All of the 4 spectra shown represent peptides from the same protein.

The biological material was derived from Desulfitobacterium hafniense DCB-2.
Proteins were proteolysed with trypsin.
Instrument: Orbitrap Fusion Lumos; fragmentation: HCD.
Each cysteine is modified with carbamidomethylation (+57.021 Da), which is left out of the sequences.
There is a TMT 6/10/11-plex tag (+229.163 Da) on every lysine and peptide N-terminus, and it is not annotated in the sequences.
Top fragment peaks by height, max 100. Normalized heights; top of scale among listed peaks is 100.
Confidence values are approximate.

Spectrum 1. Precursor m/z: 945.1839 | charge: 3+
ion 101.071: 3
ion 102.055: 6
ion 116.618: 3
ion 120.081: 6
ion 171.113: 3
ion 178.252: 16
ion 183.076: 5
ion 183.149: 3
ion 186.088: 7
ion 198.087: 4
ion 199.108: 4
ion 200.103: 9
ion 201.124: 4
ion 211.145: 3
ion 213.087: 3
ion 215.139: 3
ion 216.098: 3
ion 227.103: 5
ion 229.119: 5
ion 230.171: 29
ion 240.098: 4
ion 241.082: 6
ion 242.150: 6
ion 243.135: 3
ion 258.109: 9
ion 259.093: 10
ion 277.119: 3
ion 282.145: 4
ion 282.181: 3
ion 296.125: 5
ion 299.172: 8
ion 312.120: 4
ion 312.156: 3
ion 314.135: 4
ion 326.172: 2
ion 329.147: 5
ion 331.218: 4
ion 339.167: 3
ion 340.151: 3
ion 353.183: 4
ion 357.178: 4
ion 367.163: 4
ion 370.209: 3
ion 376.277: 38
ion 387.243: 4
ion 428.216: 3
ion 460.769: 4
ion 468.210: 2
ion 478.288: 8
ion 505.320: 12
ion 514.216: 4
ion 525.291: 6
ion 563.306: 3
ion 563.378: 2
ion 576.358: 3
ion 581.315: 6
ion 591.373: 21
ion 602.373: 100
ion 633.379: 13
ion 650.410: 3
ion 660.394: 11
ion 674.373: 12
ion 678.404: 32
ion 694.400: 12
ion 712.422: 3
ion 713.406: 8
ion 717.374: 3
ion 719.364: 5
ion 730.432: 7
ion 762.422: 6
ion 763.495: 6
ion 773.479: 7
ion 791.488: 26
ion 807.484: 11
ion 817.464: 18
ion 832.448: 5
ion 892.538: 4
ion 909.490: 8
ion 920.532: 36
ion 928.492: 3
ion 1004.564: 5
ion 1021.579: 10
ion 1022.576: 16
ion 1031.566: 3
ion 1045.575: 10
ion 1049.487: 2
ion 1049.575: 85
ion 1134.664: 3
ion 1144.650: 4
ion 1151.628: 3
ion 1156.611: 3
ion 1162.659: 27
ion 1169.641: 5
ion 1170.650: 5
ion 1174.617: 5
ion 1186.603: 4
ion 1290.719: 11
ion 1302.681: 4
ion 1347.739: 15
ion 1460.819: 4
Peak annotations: 376.277: y1 +K; 505.320: y2 +E; 602.373: y3 +P; 730.432: y4 +Q; 817.464: y5 +S; 1045.575: y7 +VE; 1174.617: y8 +E; 1302.681: y9 +Q; 331.218: b1 +T; 478.288: b2 +F; 591.373: b3 +L; 678.404: b4 +S; 791.488: b5 +I; 920.532: b6 +E; 1049.575: b7 +E; 1162.659: b8 +I; 1290.719: b9 +Q; 1347.739: b10 +G; 1460.819: b11 +L; 712.422: y4-H2O; 713.406: y4-NH3; 928.492: y6-H2O; 1156.611: y8-H2O; 660.394: b4-H2O; 773.479: b5-H2O; 1031.566: b7-H2O; 1144.650: b8-H2O; 563.378: a3; 650.410: a4; 763.495: a5; 892.538: a6; 1021.579: a7; 1134.664: a8; 171.113: internal-GL; 186.088: internal-QG; 198.087: internal-SQ-H2O; 199.108: internal-PE-CO; 200.103: internal-AQ; 201.124: internal-LS; 215.139: internal-IE-CO; 216.098: internal-SQ; 227.103: internal-PE; 229.119: internal-EV; 240.098: internal-QE-H2O; 241.082: internal-EE-H2O; 242.150: internal-IQ; 243.135: internal-IE; 258.109: internal-QE; 259.093: internal-EE; 299.172: internal-IQG; 329.147: internal-AQE; 339.167: internal-QEV-H2O; 357.178: internal-QEV; 370.209: internal-QGLA; 428.216: internal-EIQG; 101.071: imm Q; 102.055: imm E; 120.081: imm F; 230.171: whole tag
Best match: TFLSIEEIQGLAQEVESQPEK
Estimated confidence: 99%

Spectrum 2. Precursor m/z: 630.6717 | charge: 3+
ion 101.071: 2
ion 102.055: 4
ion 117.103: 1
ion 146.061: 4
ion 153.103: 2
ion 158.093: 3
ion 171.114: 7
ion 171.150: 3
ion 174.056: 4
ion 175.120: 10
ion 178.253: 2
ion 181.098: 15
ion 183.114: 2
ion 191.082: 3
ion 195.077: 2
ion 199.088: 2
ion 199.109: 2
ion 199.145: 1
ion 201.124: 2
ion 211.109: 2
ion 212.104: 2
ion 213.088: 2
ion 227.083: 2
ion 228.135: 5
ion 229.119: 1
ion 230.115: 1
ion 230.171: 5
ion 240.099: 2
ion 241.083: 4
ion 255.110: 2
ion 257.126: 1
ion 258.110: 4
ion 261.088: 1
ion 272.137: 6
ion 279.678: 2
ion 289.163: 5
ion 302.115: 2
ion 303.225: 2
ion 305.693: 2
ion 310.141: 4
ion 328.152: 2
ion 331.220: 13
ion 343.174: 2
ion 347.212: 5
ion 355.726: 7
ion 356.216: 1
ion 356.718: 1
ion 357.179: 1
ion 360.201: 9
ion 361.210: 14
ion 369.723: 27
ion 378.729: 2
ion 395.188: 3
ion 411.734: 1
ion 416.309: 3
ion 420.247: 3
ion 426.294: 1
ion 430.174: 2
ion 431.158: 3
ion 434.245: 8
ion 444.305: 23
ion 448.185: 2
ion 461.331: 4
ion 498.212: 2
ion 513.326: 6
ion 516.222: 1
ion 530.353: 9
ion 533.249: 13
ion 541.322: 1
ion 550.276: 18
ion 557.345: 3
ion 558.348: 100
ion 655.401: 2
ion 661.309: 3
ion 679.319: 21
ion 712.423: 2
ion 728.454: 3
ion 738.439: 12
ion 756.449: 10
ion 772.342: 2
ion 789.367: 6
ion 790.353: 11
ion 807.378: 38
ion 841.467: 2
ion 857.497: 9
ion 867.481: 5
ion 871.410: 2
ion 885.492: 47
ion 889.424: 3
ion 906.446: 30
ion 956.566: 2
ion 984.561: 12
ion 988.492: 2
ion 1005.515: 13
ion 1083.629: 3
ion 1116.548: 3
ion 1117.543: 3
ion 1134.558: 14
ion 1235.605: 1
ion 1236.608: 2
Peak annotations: 175.120: y1 +R; 289.163: y2 +N; 360.201: y3 +A; 550.276: y4 +W[Trp->Kynurenin]; 679.319: y5 +E; 807.378: y6 +Q; 906.446: y7 +V; 1005.515: y8 +V; 1134.558: y9 +E; 1235.605: y10 +T; 331.220: b1 +T; 444.305: b2 +L; 558.348: b3 +N; 655.401: b4 +P; 756.449: b5 +T; 885.492: b6 +E; 984.561: b7 +V; 1083.629: b8 +V; 158.093: y1-NH3; 272.137: y2-NH3; 343.174: y3-NH3; 533.249: y4-NH3; 661.309: y5-H2O; 789.367: y6-H2O; 790.353: y6-NH3; 395.188: y6-H2O++; 889.424: y7-NH3; 988.492: y8-NH3; 1116.548: y9-H2O; 426.294: b2-H2O; 541.322: b3-NH3; 738.439: b5-H2O; 867.481: b6-H2O; 303.225: a1; 416.309: a2; 530.353: a3; 728.454: a5; 857.497: a6; 956.566: a7; 171.114: internal-PT-CO; 171.150: internal-VV-CO; 181.098: internal-PT-H2O; 199.109: internal-PT; 199.145: internal-VV; 201.124: internal-EV-CO; 211.109: internal-EV-H2O; 212.104: internal-NP; 228.135: internal-LN; 229.119: internal-EV; 230.115: internal-QE-CO; 240.099: internal-QE-H2O; 258.110: internal-QE; 310.141: internal-PTE-H2O; 328.152: internal-PTE; 357.179: internal-VQE; 430.174: internal-QEW[Trp->Kynurenin]-H2O; 448.185: internal-QEW[Trp->Kynurenin]; 101.071: imm Q; 102.055: imm E; 230.171: whole tag; 1117.543: y9-H2O isotope; 1236.608: y10 isotope
Best match: TLNPTEVVQEW[Trp->Kynurenin]ANR
Estimated confidence: 90%

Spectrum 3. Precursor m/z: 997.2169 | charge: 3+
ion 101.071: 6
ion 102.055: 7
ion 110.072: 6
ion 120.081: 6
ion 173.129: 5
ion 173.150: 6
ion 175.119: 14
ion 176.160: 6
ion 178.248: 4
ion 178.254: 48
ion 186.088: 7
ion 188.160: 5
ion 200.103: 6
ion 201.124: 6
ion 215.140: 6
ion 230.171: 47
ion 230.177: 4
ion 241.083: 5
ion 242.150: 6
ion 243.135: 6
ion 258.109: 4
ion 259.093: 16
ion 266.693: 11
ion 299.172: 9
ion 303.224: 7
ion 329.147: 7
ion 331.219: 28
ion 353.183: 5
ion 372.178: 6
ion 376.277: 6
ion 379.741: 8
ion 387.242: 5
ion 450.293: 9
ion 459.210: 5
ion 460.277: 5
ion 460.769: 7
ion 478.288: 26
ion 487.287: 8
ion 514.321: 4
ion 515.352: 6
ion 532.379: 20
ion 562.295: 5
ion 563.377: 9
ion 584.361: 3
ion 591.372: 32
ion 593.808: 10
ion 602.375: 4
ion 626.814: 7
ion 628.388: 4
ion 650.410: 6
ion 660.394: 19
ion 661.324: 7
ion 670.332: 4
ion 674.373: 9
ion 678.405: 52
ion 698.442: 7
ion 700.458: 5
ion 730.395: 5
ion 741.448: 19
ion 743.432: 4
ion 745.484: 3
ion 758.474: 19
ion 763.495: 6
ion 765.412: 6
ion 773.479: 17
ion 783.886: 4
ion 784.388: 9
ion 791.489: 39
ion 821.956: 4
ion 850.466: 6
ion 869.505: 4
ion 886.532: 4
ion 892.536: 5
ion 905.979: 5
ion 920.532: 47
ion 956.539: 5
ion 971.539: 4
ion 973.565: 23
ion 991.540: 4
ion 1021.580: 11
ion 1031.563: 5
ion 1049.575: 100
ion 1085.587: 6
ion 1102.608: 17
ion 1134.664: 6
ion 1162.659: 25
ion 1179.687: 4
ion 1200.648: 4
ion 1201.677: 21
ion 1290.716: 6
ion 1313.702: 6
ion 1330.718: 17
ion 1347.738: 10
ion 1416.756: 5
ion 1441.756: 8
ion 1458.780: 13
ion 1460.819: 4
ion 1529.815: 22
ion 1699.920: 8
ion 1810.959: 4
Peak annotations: 175.119: y1 +R; 532.379: y2 +K; 266.693: y2++; 758.474: y4 +PE; 379.741: y4++; 886.532: y5 +Q; 973.565: y6 +S; 487.287: y6++; 1102.608: y7 +E; 1201.677: y8 +V; 1330.718: y9 +E; 1458.780: y10 +Q; 1529.815: y11 +A; 765.412: y11++; 821.956: y12++ +L; 1699.920: y13 +G; 850.466: y13++; 331.219: b1 +T; 478.288: b2 +F; 591.372: b3 +L; 678.405: b4 +S; 791.489: b5 +I; 920.532: b6 +E; 1049.575: b7 +E; 1162.659: b8 +I; 1290.716: b9 +Q; 1347.738: b10 +G; 1460.819: b11 +L; 515.352: y2-NH3; 741.448: y4-NH3; 869.505: y5-NH3; 956.539: y6-NH3; 1085.587: y7-NH3; 1313.702: y9-NH3; 1441.756: y10-NH3; 1810.959: y14-NH3; 905.979: y14-NH3++; 460.277: b2-H2O; 660.394: b4-H2O; 773.479: b5-H2O; 1031.563: b7-H2O; 303.224: a1; 450.293: a2; 563.377: a3; 650.410: a4; 763.495: a5; 892.536: a6; 1021.580: a7; 1134.664: a8; 991.540: parent-NH3+++; 173.129: internal-LS-CO; 186.088: internal-QG; 200.103: internal-AQ; 201.124: internal-LS; 215.140: internal-IE-CO; 241.083: internal-EE-H2O; 242.150: internal-IQ; 243.135: internal-IE; 258.109: internal-QE; 259.093: internal-EE; 299.172: internal-IQG; 329.147: internal-AQE; 372.178: internal-IEE; 459.210: internal-SIEE; 584.361: internal-PEK; 101.071: imm Q; 102.055: imm E; 120.081: imm F; 230.171: whole tag
Best match: TFLSIEEIQGLAQEVESQPEKR
Estimated confidence: 99%

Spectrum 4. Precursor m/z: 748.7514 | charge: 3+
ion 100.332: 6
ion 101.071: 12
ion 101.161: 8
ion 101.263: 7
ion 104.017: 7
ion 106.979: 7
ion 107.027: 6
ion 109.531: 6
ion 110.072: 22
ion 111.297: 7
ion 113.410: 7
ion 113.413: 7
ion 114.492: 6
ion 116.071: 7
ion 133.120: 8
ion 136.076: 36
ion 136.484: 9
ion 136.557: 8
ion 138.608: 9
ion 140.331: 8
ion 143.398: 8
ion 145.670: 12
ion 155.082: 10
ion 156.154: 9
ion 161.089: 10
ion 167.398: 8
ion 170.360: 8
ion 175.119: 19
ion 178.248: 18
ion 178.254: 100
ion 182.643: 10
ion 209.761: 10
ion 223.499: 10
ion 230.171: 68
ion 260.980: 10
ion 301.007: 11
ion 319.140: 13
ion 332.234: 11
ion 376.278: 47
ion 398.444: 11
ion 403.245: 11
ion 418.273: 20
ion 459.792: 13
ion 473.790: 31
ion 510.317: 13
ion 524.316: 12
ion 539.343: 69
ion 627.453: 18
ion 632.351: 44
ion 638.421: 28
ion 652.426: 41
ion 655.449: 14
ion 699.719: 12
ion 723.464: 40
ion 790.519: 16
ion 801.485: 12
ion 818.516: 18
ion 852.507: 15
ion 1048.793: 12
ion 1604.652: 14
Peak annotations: 376.278: y1 +K; 539.343: y2 +Y; 652.426: y3 +L; 723.464: y4 +A; 852.507: y5 +E; 655.449: b4; 818.516: b5 +Y; 473.790: b6++ +Q; 524.316: b7++ +T; 632.351: b9++ +TD; 638.421: b4-NH3; 801.485: b5-NH3; 627.453: a4; 790.519: a5; 101.071: imm Q; 136.076: imm Y; 230.171: whole tag
Best match: RGLVYQTTDEEALYK
Estimated confidence: 99%

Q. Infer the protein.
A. Tyrosine--tRNA ligase (tyrS, B8G0N6).

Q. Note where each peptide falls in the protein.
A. RGLVYQTTDEEALYK (10-24), TLNPTEVVQEWANR (86-99), TFLSIEEIQGLAQEVESQPEK (272-292), TFLSIEEIQGLAQEVESQPEKR (272-293).

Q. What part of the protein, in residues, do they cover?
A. 51/420 residues (12%).